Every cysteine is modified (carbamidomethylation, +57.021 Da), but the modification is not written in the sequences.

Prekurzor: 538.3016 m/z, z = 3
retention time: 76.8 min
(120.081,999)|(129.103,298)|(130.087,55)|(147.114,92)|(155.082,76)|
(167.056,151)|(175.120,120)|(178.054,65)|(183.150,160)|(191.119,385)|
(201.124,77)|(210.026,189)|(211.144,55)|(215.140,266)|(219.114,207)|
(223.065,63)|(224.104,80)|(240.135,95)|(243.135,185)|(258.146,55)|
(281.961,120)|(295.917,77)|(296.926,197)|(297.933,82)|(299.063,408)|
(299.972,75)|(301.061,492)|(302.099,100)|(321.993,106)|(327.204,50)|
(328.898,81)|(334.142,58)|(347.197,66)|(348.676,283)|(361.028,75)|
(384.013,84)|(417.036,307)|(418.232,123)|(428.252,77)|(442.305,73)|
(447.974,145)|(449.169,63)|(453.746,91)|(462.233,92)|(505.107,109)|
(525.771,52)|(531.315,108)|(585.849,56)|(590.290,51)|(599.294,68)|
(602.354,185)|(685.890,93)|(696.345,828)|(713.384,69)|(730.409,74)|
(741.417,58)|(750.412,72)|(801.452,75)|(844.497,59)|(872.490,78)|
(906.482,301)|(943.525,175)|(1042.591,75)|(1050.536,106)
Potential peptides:
  IEAEKVAAAQALAAEK, probability 75%
  LEAEKVAAAQALAAEK, probability 20%
Peak assignments, assuming the first:
(120.081,999) = n/a|(129.103,298) = y1-H2O|(130.087,55) = y1-NH3|(147.114,92) = y1|(155.082,76) = n/a|
(167.056,151) = n/a|(175.120,120) = n/a|(178.054,65) = n/a|(183.150,160) = n/a|(191.119,385) = n/a|
(201.124,77) = n/a|(210.026,189) = n/a|(211.144,55) = n/a|(215.140,266) = a2|(219.114,207) = n/a|
(223.065,63) = n/a|(224.104,80) = n/a|(240.135,95) = n/a|(243.135,185) = b2|(258.146,55) = y2-H2O|
(281.961,120) = n/a|(295.917,77) = n/a|(296.926,197) = n/a|(297.933,82) = n/a|(299.063,408) = n/a|
(299.972,75) = n/a|(301.061,492) = n/a|(302.099,100) = n/a|(321.993,106) = n/a|(327.204,50) = int ALAA|
(328.898,81) = n/a|(334.142,58) = n/a|(347.197,66) = y3|(348.676,283) = n/a|(361.028,75) = n/a|
(384.013,84) = n/a|(417.036,307) = n/a|(418.232,123) = y4|(428.252,77) = int AEKV|(442.305,73) = n/a|
(447.974,145) = n/a|(449.169,63) = n/a|(453.746,91) = n/a|(462.233,92) = n/a|(505.107,109) = n/a|
(525.771,52) = n/a|(531.315,108) = y5|(585.849,56) = y12++|(590.290,51) = n/a|(599.294,68) = n/a|
(602.354,185) = y6|(685.890,93) = y14++|(696.345,828) = n/a|(713.384,69) = y7-NH3|(730.409,74) = y7|
(741.417,58) = b7|(750.412,72) = y15++|(801.452,75) = y8|(844.497,59) = n/a|(872.490,78) = y9|
(906.482,301) = n/a|(943.525,175) = y10|(1042.591,75) = y11|(1050.536,106) = n/a
Looks chimeric with: FADDLGSPIPHSAER, charge 3, m/z 537.93; its peaks: y1 at 175.12; b2 at 219.11; b3 at 334.14; b4 at 449.17; y4 at 462.23; y5 at 599.29; y6 at 696.35; y8 at 906.48; y10 at 1050.54

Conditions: Proteolysis: trypsin. Data acquired on Q Exactive.